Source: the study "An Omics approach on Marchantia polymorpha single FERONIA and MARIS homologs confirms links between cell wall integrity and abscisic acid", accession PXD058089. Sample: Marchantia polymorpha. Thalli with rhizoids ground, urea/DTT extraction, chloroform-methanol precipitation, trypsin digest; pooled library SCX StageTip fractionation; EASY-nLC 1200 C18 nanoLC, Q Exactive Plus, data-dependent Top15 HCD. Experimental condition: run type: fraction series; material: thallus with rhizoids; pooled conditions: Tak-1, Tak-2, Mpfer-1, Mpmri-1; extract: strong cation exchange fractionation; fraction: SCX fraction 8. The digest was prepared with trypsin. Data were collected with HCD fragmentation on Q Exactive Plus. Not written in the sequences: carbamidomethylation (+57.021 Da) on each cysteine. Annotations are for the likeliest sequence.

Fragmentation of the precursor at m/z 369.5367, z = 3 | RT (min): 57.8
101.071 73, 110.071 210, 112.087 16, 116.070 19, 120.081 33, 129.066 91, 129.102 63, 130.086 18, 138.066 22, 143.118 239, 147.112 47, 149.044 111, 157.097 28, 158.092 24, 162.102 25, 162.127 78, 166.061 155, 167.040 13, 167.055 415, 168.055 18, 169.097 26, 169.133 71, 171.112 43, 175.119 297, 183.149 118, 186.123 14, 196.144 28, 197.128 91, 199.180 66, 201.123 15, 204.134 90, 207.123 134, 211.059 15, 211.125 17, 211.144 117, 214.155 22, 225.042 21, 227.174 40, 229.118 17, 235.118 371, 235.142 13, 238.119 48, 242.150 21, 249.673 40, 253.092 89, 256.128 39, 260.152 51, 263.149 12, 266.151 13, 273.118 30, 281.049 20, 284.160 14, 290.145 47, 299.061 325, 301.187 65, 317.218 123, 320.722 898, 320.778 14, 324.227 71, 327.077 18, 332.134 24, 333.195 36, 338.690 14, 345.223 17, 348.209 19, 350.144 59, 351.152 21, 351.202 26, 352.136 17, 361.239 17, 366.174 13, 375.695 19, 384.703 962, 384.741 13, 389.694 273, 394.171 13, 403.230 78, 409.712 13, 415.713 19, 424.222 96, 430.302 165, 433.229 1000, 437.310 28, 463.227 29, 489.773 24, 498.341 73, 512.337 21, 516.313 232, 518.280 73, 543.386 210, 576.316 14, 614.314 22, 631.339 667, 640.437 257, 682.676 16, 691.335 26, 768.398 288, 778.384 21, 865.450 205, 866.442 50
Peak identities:
a2	101.071
H immonium	110.071
R-NH3 immonium	112.087
b2	129.066
internal-GL-CO	143.118
y1-NH3	158.092
internal-GL	171.112
y1	175.119
internal-LP-CO	183.149
internal-LL-CO	199.180
internal-DL-CO	201.123
internal-PH-CO	207.123
internal-LP	211.144
a3	214.155
internal-LL	227.174
internal-DL	229.118
internal-PH	235.118
b3	242.150
internal-HD	253.092
y2-NH3	273.118
y2	290.145
internal-PHD	350.144
internal-HDL	366.174
y6-H2O^2+	375.695
y6^2+	384.703
y3	403.230
y7-H2O^2+	424.222
y7^2+	433.229
internal-LPHD	463.227
y8^2+	489.773
y4	516.313
y9^2+	518.280
internal-PHDLL	576.316
y5-NH3	614.314
y5	631.339
internal-PHDLLD	691.335
y6	768.398
y7	865.450
Peptide candidates:
#1 AGLPHDLLDR (confidence 99%)
Elemental formula: C48H79N15O15; Error: +0.2 ppm; Share of listed intensity explained: 56%; Backbone bonds with an ion: 9 of 9; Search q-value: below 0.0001; Protein: Lipoxygenase (AXG93_2507s1220, A0A176W5K5); Residues: 722-731; Measured neutral mass: 1105.588 Da